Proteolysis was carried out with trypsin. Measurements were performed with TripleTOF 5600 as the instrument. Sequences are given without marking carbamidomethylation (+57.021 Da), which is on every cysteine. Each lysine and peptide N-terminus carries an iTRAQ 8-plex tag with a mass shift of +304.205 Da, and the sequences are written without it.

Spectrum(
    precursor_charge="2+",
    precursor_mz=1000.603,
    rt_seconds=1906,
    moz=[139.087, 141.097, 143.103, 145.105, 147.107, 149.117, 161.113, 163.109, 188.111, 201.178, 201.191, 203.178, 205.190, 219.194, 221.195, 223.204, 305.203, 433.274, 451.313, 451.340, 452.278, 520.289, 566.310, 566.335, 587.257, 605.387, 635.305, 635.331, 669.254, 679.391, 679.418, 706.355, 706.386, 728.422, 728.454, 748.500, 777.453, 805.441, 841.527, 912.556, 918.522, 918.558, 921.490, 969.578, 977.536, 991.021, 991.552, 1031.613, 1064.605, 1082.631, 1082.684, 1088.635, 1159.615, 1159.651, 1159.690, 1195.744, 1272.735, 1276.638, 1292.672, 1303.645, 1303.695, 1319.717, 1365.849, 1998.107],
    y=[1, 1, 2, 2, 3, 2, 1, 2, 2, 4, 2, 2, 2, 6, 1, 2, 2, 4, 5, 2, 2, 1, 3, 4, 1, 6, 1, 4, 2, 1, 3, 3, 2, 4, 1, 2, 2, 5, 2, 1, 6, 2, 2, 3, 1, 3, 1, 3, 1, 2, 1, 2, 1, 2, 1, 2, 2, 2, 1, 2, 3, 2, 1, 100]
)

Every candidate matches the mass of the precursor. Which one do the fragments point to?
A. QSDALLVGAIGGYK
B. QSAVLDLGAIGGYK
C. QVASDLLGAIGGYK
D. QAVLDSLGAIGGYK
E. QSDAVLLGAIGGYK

The answer is QSDAVLLGAIGGYK, option E. b and y ions with a match: 12 for A, 11 for B, 13 for C, 11 for D and 16 for E.

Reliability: confident
Peak identities: [(451.313, "y1"), (728.422, "y4"), (912.556, "y6"), (969.578, "y7"), (1082.631, "y8"), (1195.744, "y9"), (1365.849, "y11"), (433.274, "b1"), (635.331, "b3"), (706.355, "b4"), (805.441, "b5"), (918.522, "b6"), (1031.613, "b7"), (1088.635, "b8"), (1159.651, "b9"), (1272.735, "b10")]